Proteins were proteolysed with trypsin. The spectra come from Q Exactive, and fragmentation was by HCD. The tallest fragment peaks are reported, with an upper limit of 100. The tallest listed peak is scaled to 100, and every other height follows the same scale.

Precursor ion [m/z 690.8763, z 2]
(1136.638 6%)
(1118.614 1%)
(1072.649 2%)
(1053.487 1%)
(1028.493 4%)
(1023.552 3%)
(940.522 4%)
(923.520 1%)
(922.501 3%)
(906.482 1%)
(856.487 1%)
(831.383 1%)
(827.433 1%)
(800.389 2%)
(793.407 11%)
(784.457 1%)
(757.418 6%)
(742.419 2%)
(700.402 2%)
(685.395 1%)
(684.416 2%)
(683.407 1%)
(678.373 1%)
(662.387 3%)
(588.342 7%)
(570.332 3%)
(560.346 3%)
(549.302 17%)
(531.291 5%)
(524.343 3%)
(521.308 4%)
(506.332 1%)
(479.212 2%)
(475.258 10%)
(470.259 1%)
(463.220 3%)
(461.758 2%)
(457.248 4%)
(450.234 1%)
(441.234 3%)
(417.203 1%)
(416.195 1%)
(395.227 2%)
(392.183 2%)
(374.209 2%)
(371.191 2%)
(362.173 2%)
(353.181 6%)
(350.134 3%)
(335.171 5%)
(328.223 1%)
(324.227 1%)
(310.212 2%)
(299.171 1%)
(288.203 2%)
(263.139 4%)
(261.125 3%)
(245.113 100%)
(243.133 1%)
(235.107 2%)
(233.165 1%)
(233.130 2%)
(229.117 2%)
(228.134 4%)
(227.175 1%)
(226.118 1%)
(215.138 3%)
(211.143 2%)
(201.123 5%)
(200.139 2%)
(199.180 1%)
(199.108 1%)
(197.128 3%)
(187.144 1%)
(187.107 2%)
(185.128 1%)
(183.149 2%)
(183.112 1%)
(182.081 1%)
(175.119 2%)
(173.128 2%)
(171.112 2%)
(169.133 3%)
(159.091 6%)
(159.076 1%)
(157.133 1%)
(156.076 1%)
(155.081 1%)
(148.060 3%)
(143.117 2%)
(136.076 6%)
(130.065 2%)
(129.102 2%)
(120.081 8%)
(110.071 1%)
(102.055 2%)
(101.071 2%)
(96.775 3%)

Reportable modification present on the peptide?
Yes: oxidation on M4.

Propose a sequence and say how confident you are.
LTLM[Oxidation]IPGPTPVPE (high)

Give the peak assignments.
mz,ion
102.055,imm. E
148.060,y(1)
155.081,internal PG
171.112,internal PT-CO
183.149,internal IP-CO
187.144,a(2)
197.128,b(2)-H2O
199.108,internal PT
211.143,internal IP
215.138,b(2)
233.130,internal LM[Oxidation]-CO
245.113,y(2)
261.125,internal LM[Oxidation]
310.212,b(3)-H2O
328.223,b(3)
353.181,internal PGPT
362.173,internal TLM[Oxidation]
374.209,internal LM[Oxidation]I
395.227,internal PTPV
441.234,y(4)
450.234,internal PGPTP
457.248,b(4)-H2O
475.258,b(4)
524.343,b(5)-CH4SO
549.302,internal PGPTPV
560.346,a(5)
570.332,b(5)-H2O
588.342,b(5)
685.395,b(6)
742.419,b(7)
793.407,y(8)
922.501,b(9)-H2O
940.522,b(9)
1136.638,b(11)

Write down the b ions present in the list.
b2, b3, b4, b5, b6, b7, b9 and b11.